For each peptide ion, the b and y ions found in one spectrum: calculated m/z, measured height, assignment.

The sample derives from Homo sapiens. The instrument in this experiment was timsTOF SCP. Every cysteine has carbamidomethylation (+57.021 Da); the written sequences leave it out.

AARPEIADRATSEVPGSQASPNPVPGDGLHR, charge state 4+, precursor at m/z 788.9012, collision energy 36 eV
299.183 [5190] b3
312.178 [3718] y2
376.196 [6089] y7^2
425.730 [4424] y8^2
474.257 [6348] y9^2
482.283 [4167] y4
525.278 [4937] b5
576.810 [3911] b11^2
579.804 [7437] y11^2
623.320 [1410] y12^2
654.332 [5771] y6
658.839 [4680] y13^2
684.847 [5127] b13^2
709.399 [2115] b7
722.868 [1475] y14^2
734.381 [6025] b14^2
751.385 [10000] y7
811.418 [2693] b16^2
850.453 [2435] y8
854.934 [3269] b17^2
918.964 [1923] b18^2
947.506 [3076] y9
954.482 [4038] b19^2
997.998 [3655] b20^2
1051.564 [3142] b10
1061.549 [5127] y10
1103.546 [1987] b22^2
1158.601 [1346] y11
1201.607 [2372] b24^2

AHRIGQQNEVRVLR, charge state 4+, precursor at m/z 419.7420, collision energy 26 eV
209.103 [3889] b2
288.203 [6113] y2
321.724 [8887] y5^2
365.204 [2407] b3
386.245 [10000] y6^2
387.271 [5278] y3
396.217 [5742] b7^2
443.267 [7500] y7^2
478.288 [2037] b4
507.296 [7686] y8^2
535.310 [4353] b5
571.325 [8979] y9^2
599.836 [5464] y10^2
656.378 [6665] y11^2
663.369 [4167] b6
771.484 [2407] y6
791.427 [5093] b7

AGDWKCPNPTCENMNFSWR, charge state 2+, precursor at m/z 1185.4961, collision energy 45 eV
430.172 [1698] b4
709.342 [1698] y5
718.298 [6226] b6
929.393 [7734] b8
954.425 [10000] y7

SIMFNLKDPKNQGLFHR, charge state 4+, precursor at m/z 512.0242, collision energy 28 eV
201.123 [4094] b2
312.178 [5825] y2
459.246 [4646] y3
500.278 [7085] y8^2
548.804 [10000] y9^2
572.330 [4409] y4
606.318 [3701] y10^2
629.352 [4724] y5
670.365 [3149] y11^2
726.907 [5669] y12^2
757.410 [4253] y6
783.929 [3071] y13^2
834.454 [709] b7
857.463 [5356] y14^2
871.453 [2913] y7
999.548 [4883] y8
1339.723 [709] y11

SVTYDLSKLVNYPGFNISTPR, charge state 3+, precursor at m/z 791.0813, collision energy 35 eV
272.172 [1229] y2
288.155 [8770] b3
344.193 [559] y6^2
373.219 [4023] y3
447.732 [3687] b8^2
460.251 [6538] y4
494.764 [10000] y9^2
504.274 [1285] b9^2
553.808 [5195] b10^2
566.246 [2737] b5
573.336 [4580] y5
576.296 [4077] y10^2
610.830 [2961] b11^2
679.330 [2235] b6
682.852 [2235] y12^2
687.378 [7598] y6
692.361 [3352] b12^2
739.394 [5029] y13^2
766.362 [4077] b7
803.441 [2235] y14^2
834.447 [2458] y7
846.957 [3296] y15^2
891.468 [3687] y8
894.457 [2290] b8
903.499 [2235] y16^2
956.496 [2793] b17^2
961.013 [1732] y17^2
988.521 [5752] y9
1007.541 [2515] b9
1042.544 [2012] y18^2
1151.584 [2179] y10
1220.652 [2402] b11
1364.696 [1229] y12

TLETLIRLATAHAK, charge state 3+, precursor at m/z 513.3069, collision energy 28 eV
215.139 [1241] b2
218.150 [989] y2
344.182 [2115] b3
355.209 [1586] y3
356.211 [1517] y7^2
426.246 [2137] y4
434.262 [851] y8^2
445.229 [2437] b4
490.804 [1747] y9^2
527.294 [1494] y5
547.346 [3403] y10^2
558.313 [1288] b5
597.870 [10000] y11^2
598.331 [897] y6
662.391 [6299] y12^2
711.415 [759] y7
718.933 [4507] y13^2
867.516 [1426] y8
980.600 [506] y9

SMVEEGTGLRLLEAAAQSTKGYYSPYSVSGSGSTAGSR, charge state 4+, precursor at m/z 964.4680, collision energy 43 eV
219.080 [10000] b2
318.148 [3567] b3
319.172 [4714] y3
433.702 [2357] y10^2
447.191 [3313] b4
491.257 [2739] y5
576.233 [2866] b5
578.289 [4458] y6
635.311 [6177] y7
700.326 [5986] y15^2
722.343 [3567] y8
734.303 [4458] b7
779.364 [4841] y9
779.401 [3440] b15^2
866.396 [3440] y10
965.465 [2484] y11
972.988 [5225] b19^2
1052.497 [1146] y12
1060.509 [2930] b10
1147.078 [3757] b22^2
1272.126 [3313] b24^2

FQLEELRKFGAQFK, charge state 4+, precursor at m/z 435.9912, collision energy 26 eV
276.134 [3953] b2
294.181 [3838] y2
422.240 [5815] y3
491.285 [4419] y8^2
493.277 [4768] y4
518.261 [2791] b4
547.827 [6396] y9^2
550.298 [2673] y5
596.330 [7441] b9^2
612.348 [10000] y10^2
660.359 [5117] b11^2
676.870 [9419] y11^2
697.367 [8140] y6

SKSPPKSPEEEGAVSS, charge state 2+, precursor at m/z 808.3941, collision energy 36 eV
216.134 [10000] b2
292.150 [5854] y3
303.166 [3875] b3
420.209 [5767] y5
497.272 [4595] b5
625.367 [2433] b6
678.294 [2162] y7
712.399 [5767] b7
809.452 [4685] b8
991.421 [3875] y10
1216.569 [4866] y12